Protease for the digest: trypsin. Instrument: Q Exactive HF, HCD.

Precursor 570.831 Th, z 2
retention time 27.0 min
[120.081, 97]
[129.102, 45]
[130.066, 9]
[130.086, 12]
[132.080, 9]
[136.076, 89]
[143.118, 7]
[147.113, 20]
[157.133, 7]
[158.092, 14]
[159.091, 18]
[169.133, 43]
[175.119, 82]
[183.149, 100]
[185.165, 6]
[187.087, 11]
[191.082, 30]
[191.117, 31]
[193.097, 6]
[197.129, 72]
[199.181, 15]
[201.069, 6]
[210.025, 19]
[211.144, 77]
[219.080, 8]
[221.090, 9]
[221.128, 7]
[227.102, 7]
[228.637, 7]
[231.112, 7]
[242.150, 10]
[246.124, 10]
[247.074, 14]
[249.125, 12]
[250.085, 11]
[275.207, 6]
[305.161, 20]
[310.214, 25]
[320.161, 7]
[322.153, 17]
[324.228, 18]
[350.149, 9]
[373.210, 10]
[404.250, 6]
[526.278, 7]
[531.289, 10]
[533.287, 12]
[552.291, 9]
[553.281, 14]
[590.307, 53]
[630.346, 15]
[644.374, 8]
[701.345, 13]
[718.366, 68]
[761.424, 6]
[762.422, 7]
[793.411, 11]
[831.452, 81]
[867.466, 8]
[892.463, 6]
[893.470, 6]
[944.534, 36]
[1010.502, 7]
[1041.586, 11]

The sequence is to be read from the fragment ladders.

Precursor m/z 570.831, charge 2+, neutral mass 1139.647 Da.

From a start of water plus a proton (19.018), the y ions read from the C-terminal end:
y1 175.119: +156.101 = R
y? 533.287: +358.168 = an unassigned stretch
y? 590.307: +57.020 = G
y? 718.366: +128.059 = Q
y? 831.452: +113.086 = L/I
y? 944.534: +113.082 = L/I
y? 1041.586: +97.052 = P
What remains between the final y ion and the whole peptide (MH+)? 99.07 = V

The b ions, taken from the N-terminus, build up from a proton (1.007):
b2 197.129: +196.122 = possibly P + V (order not shown)
b3 310.214: +113.085 = L/I

Reading, N- to C-terminus: VPLLQG<gap 358.168>R (unresolved stretches are given as masses). L is written for L/I.

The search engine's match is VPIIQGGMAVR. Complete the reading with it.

358.168: GMAV, 358.167 by calculation
Total: 1139.648 Da calculated, 1139.647 Da from the precursor.

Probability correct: 99%
Annotation:
158.092	y1-NH3
169.133	a2
175.119	y1
197.129	b2
310.214	b3
324.228	int PII
533.287	y5
590.307	y6
701.345	y7-NH3
718.366	y7
831.452	y8
944.534	y9
1041.586	y10